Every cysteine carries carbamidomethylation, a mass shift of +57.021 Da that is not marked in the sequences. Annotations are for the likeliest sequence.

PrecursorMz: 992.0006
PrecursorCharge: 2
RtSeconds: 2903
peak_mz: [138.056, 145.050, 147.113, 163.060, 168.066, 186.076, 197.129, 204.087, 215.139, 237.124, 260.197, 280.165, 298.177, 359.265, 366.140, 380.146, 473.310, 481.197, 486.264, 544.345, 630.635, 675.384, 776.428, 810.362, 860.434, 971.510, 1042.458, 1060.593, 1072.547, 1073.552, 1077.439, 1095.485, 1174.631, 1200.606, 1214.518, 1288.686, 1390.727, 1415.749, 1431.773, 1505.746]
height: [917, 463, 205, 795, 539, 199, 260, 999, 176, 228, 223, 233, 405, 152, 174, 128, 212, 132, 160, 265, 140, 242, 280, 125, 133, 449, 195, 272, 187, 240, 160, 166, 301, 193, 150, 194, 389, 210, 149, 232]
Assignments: y1 at 147.11 | y2 at 260.20 | y3 at 359.27 | y4 at 473.31 | y5 at 544.35 | y6 at 675.38 | y7 at 776.43 | y10 at 1060.59 | y11 at 1174.63 | y12 at 1288.69 | b2 at 215.14 | b2-H2O at 197.13 | b3-H2O at 298.18 | b10-NH3 at 1077.44 | internal-TYD at 380.15
Putative peptide: LTTYDTNNGNLTMANVIK (prob. 99%)
PTMs: none
Matched intensity: 31%
Precursor neutral mass: 1981.987 Da
Order not fixed by the main ion series: L1-T2, T3-T6, G9-L11

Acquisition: For digestion, trypsin was used. Ion dissociation was performed by HCD.